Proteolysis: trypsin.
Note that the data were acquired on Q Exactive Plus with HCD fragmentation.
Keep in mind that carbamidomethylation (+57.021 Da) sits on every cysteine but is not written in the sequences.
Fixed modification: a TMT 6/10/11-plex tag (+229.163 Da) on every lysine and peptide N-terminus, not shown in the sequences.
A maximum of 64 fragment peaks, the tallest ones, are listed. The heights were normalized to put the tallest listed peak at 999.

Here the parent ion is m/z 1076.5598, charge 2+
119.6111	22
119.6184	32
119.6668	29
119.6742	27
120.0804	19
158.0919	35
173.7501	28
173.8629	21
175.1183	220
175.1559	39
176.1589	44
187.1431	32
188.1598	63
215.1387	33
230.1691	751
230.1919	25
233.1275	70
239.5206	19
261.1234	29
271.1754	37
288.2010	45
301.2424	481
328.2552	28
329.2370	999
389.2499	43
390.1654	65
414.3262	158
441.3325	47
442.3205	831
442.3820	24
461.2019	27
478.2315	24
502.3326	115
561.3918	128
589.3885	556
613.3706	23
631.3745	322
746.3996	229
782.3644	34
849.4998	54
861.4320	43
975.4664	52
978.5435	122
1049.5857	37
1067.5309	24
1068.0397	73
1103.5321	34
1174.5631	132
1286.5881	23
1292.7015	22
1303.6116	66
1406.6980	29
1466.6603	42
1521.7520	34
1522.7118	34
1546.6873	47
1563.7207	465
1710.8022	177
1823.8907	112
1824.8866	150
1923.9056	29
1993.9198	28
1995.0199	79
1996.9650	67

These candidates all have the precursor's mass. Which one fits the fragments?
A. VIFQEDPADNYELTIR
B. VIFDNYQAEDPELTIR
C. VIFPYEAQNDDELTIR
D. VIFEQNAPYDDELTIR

C: VIFPYEAQNDDELTIR.

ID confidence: 0.99
Ion assignments: immonium F = 120.08, y1-17 = 158.09, y1 = 175.12, int(LT-28) = 187.14, int(LT) = 215.14, tag ion = 230.17, int(PY-28) = 233.13, int(PY) = 261.12, y2-17 = 271.18, y2 = 288.20, a1 = 301.24, b1 = 329.24, y3 = 389.25, int(PYE) = 390.17, a2 = 414.33, b2 = 442.32, int(PYEA) = 461.20, y4 = 502.33, a3 = 561.39, b3 = 589.39, y5-18 = 613.37, y5 = 631.37, y6 = 746.40, y13^2 = 782.36, b5 = 849.50, y7 = 861.43, y8 = 975.47, b6 = 978.54, b7 = 1049.59, precursor-17^2 = 1068.04, y9 = 1103.53, y10 = 1174.56, y11-17 = 1286.59, y11 = 1303.61, b10 = 1406.70, y12 = 1466.66, b11 = 1521.75, y13-17 = 1546.69, y13 = 1563.72, y14 = 1710.80, y15 = 1823.89, y15 iso1 = 1824.89